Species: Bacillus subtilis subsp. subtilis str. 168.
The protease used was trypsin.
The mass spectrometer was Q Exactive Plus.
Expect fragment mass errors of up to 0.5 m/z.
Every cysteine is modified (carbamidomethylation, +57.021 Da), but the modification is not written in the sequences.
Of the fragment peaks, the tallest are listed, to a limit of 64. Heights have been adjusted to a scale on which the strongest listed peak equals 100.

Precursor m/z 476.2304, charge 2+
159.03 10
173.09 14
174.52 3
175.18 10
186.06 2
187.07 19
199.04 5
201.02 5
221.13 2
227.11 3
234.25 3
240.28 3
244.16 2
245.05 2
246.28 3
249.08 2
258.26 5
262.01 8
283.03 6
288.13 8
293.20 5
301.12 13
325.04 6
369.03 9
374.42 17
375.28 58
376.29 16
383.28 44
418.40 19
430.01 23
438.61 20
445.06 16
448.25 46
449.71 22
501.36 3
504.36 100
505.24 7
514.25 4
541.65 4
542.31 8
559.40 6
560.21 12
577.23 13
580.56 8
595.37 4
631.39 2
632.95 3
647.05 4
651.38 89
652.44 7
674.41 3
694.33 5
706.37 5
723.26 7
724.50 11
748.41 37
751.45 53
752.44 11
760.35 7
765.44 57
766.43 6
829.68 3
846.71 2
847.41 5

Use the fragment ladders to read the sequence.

The neutral mass of the precursor (m/z 476.2304, 2+) is 950.446 Da.

y ions read from the C-terminal end; the starting point is water plus a proton (19.018):
y1 175.18: +156.16 = R
y2 288.13: +112.95 = L/I
y3 375.28: +87.15 = S
y4 504.36: +129.08 = E
y5 651.38: +147.02 = F
y6 765.44: +114.06 = N
Whole peptide (MH+) minus the last y ion: 186.01 = possibly W, or A + D, or E + G, or S + V (order not shown)

The b series is read from the N-terminus and starts from a proton (1.007):
b? 187.07: +186.06 = possibly W, or A + D, or E + G, or S + V (order not shown)
b? 301.12: +114.05 = N
b? 448.25: +147.13 = F
b? 577.23: +128.98 = E
Between the last b ion and the whole peptide (MH+ - H2O): 356.21 = a stretch that the mass alone does not identify

Together the steps give {186.06}NFESLR, with each open stretch written as its mass. Mass does not tell L from I, so L stands for either.

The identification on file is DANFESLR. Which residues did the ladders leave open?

- DA: calculated 186.064, observed 186.06
Whole peptide: calculated 950.446 Da, measured 950.446.

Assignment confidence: 0.99
Peak identities: a(2) = 159.03; y(1) = 175.18; b(2) = 187.07; y(2) = 288.13; b(3) = 301.12; y(6)-H2O^2+ = 374.42; y(3) = 375.28; y(3) iso1 = 376.29; y(6)^2+ = 383.28; b(4) = 448.25; y(4) = 504.36; y(4) iso1 = 505.24; b(5)-NH3 = 560.21; b(5) = 577.23; y(5) = 651.38; y(5) iso1 = 652.44; y(6)-NH3 = 748.41; b(7)-NH3 = 760.35; y(6) = 765.44; y(6) iso1 = 766.43